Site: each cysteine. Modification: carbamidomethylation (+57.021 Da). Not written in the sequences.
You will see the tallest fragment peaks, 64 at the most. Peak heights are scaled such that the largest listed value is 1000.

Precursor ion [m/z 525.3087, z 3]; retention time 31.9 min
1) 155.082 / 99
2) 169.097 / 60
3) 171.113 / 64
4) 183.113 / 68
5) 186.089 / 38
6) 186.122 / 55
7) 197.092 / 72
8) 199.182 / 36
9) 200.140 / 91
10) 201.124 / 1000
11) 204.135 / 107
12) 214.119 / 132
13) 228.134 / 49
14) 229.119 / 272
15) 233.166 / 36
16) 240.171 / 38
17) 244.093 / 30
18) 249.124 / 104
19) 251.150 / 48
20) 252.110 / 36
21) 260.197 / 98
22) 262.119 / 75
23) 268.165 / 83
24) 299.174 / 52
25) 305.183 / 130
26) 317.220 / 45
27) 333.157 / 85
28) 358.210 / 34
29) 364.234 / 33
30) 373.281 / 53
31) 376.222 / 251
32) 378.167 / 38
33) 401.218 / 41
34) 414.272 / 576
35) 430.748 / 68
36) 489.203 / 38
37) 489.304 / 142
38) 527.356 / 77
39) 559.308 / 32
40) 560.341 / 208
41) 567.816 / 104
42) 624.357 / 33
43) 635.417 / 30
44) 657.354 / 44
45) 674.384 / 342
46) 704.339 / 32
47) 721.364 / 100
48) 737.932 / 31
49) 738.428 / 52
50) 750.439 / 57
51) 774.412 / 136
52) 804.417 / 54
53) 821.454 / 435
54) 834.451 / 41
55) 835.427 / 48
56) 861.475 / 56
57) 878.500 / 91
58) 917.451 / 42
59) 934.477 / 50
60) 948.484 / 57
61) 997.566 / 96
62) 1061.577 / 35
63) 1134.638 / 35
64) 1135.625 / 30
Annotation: y2 +IK 260.197, y3 +G 317.220, y4 +P 414.272, y5 +I 527.356, y9 997.566, y10 +H 1134.638, y10^2 567.816, y11^2 +L 624.357, y13^2 +NL 737.932, b2 +VN 214.119, b8 934.477, y10-NH3^2 559.308, b2-NH3 197.092, b8-NH3 917.451, a2 186.122, int. IPG 268.165, int. LLH 364.234, y13^2 isotope 738.428
Interpretation: VNLLHNENIIPGIK, probability 99%
Theoretical neutral mass: 1572.8988 Da
Mass error: +3.5 ppm
Measured neutral mass: 1572.904 Da
Order not shown by the fragments: N6-N8, I13-K14

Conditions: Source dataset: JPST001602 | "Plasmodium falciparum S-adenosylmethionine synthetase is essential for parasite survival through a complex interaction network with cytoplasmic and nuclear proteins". Recorded for this sample: organism: Plasmodium falciparum; strain: NF54; extract: streptavidin pull-down of biotinylated proteins; method: nanoLC-MS/MS Orbitrap Exploris 480 DDA positive mode. enzyme=trypsin. MS/MS fragmentation: HCD.